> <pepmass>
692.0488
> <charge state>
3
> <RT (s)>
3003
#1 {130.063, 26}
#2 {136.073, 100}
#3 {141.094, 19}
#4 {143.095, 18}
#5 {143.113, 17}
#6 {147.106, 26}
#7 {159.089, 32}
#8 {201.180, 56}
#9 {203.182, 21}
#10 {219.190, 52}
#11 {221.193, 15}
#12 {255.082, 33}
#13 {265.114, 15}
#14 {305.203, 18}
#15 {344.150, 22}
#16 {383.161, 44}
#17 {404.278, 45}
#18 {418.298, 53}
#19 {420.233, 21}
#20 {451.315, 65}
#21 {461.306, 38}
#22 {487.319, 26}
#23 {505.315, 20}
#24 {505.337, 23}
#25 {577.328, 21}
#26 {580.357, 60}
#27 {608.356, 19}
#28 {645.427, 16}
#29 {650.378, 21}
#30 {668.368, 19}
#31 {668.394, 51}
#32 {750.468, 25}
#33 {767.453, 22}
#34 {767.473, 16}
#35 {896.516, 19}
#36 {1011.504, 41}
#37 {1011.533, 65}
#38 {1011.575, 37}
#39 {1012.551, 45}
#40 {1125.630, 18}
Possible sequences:
1. [iTRAQ8plex]-ISYVEDIAEGIEK[iTRAQ8plex] | very high
PTMs: an iTRAQ 8-plex tag on the N-terminus and an iTRAQ 8-plex tag on K13
Calculated mass: 2073.1455 Da
Mass error: -10.1 ppm
Share of listed intensity explained: 41%
Measured neutral mass: 2073.125 Da
Annotation:
  136.073 imm Y
  418.298 b(1)+
  451.315 y(1)+
  487.319 b(2)-H2O+
  505.337 b(2)+
  580.357 y(2)+
  650.378 b(3)-H2O+
  668.394 b(3)+
  750.468 y(4)+
  767.453 b(4)+
  896.516 b(5)+
  1011.533 b(6)+

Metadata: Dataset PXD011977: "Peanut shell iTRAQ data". The sample comes from Arachis hypogaea. Sample details: run type: fraction series; material: shell; extract: high-pH reversed-phase peptide fraction; itraq channels: mixed treatment conditions. The protein sample was treated with trypsin for digestion. Instrument: TripleTOF 5600.